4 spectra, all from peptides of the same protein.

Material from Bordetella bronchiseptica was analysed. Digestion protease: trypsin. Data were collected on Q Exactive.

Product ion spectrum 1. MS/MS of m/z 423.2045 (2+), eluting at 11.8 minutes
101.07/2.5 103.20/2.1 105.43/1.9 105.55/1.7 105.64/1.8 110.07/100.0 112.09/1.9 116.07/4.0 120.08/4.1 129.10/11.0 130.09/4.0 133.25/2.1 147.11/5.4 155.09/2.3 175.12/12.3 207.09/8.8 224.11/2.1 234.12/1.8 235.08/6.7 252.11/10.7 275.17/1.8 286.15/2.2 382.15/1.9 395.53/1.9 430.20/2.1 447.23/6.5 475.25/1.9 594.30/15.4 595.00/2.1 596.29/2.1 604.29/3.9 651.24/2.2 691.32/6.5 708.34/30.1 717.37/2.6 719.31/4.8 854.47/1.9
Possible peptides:
1. HNFGSQR (prob. 0.99)
Peak annotations:
Imm-Q 101.07
Imm-H 110.07
Imm-R-NH3 112.09
Imm-F 120.08
y_1 175.12
y_4++ 224.11
b_2-NH3 235.08
b_2 252.11
y_2-NH3 286.15
b_3-NH3 382.15
y_4-NH3 430.20
y_4 447.23
y_5 594.30
y_6-NH3 691.32
y_6 708.34

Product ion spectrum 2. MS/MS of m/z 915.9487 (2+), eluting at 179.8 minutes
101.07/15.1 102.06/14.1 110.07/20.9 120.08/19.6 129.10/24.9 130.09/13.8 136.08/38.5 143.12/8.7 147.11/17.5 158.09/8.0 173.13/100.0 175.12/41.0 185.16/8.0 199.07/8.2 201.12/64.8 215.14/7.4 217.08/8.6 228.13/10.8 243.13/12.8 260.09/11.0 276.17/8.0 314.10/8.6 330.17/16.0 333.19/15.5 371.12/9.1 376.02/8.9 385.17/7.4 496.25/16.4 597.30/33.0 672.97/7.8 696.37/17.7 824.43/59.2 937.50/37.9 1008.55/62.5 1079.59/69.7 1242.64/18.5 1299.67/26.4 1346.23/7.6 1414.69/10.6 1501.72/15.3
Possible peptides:
1. SLESDGYAAIQVTYGTR (prob. 0.99)
Peak annotations:
Imm-Q 101.07
Imm-E 102.06
Imm-Y 136.08
y_1-NH3 158.09
a_2 173.13
y_1 175.12
int ES-H2O 199.07
b_2 201.12
int LE-CO 215.14
int ES 217.08
int QV 228.13
int LE 243.13
int SDG 260.09
y_2 276.17
b_3 330.17
y_3 333.19
y_4 496.25
y_5 597.30
y_6 696.37
y_7 824.43
y_8 937.50
y_9 1008.55
y_10 1079.59
y_11 1242.64
y_12 1299.67
y_13 1414.69
y_14 1501.72

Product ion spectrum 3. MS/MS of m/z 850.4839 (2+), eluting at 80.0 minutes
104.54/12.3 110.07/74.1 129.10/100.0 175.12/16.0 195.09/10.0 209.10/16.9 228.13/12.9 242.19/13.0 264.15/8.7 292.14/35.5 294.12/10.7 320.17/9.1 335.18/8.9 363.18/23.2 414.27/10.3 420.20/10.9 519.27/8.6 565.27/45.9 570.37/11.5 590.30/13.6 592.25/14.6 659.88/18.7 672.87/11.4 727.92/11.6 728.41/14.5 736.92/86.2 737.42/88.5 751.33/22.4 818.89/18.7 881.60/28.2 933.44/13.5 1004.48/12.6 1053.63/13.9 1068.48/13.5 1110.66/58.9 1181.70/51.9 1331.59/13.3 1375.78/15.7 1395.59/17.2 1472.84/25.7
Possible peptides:
1. GAVPGHAGGDVIVRPAVK (prob. 0.99)
Peak annotations:
Imm-H 110.07
y_1-H2O 129.10
int GH 195.09
int HA 209.10
b_3 228.13
int PGH 292.14
int PGHA 363.18
y_4 414.27
int PGHAG 420.20
b_6 519.27
y_5 570.37
b_7 590.30
y_13++ 659.88
y_15-H2O++ 727.92
y_15-NH3++ 728.41
y_15++ 736.92
y_15++ iso1 737.42
y_8 881.60
y_10 1053.63
y_11 1110.66
y_12 1181.70
y_14 1375.78
y_15 1472.84

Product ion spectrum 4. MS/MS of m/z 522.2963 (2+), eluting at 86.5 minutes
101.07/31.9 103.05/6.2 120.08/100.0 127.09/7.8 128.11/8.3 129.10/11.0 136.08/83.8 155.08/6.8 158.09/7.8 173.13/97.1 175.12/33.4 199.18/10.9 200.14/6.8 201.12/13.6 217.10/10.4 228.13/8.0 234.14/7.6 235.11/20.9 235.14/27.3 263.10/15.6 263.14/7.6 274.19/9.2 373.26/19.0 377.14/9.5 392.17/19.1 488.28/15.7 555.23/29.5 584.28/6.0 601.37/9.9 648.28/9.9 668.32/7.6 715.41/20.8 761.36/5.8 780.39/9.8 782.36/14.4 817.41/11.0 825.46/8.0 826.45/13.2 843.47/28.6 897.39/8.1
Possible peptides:
1. TVQNLDVVR (prob. 0.99)
Peak annotations:
Imm-Q 101.07
y_1-NH3 158.09
a_2 173.13
y_1 175.12
b_2 201.12
y_2 274.19
y_3 373.26
y_4 488.28
y_5 601.37
y_6 715.41
y_7-H2O 825.46
y_7-NH3 826.45
y_7 843.47

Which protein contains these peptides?
Large ribosomal subunit protein uL3 (rplC, Q7WRC5).

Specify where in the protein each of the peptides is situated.
SLESDGYAAIQVTYGTR (54-70), HNFGSQR (143-149), TVQNLDVVR (189-197), GAVPGHAGGDVIVRPAVK (209-226).

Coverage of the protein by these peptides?
They account for 51 of the protein's 233 residues (22%).